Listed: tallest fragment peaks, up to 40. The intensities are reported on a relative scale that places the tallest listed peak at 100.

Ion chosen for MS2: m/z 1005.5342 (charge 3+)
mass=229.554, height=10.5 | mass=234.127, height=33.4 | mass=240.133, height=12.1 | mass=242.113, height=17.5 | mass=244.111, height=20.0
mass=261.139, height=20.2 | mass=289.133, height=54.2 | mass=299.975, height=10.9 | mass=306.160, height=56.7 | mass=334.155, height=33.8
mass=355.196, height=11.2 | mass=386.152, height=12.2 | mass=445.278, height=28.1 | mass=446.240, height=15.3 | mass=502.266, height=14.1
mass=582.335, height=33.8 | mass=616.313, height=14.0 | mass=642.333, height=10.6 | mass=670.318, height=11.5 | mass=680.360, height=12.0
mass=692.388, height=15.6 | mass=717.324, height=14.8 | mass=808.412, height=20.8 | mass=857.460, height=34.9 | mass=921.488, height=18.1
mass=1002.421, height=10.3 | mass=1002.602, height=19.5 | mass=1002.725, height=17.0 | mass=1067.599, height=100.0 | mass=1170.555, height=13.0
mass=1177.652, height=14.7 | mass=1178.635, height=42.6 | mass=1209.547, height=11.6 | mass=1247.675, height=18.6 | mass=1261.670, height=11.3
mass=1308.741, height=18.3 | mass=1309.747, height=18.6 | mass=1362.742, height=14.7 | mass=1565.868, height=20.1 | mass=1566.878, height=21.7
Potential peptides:
- WFSTPGSLFNALQGSLLQPIFQHGQLK	90%
Explained intensity: 54%
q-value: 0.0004
Species: Chlorobaculum tepidum
Order taken from the database: W1-F2, S3-Q13, G14-L16, L17-Q18, P19-I20, F21-Q22, G24-K27
Fragment assignments: 242.113: int. PGS, 306.160: a2, 334.155: b2, 355.196: int. PGSL, 445.278: y4, 446.240: int. LFNA, 502.266: int. PGSLF, 582.335: y5, 616.313: int. PGSLFN, 857.460: y7, 1067.599: y9, 1178.635: y10-NH3, 1308.741: y11, 1309.747: y11 13C, 1565.868: y14, 1566.878: y14 13C

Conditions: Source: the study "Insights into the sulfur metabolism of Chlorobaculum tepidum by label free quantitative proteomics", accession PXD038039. Sample source (organism): Chlorobaculum tepidum TLS. Recorded for this sample: material: whole cell lysate; time: 20 hours post incubation. Digested with trypsin. Fragmented using HCD.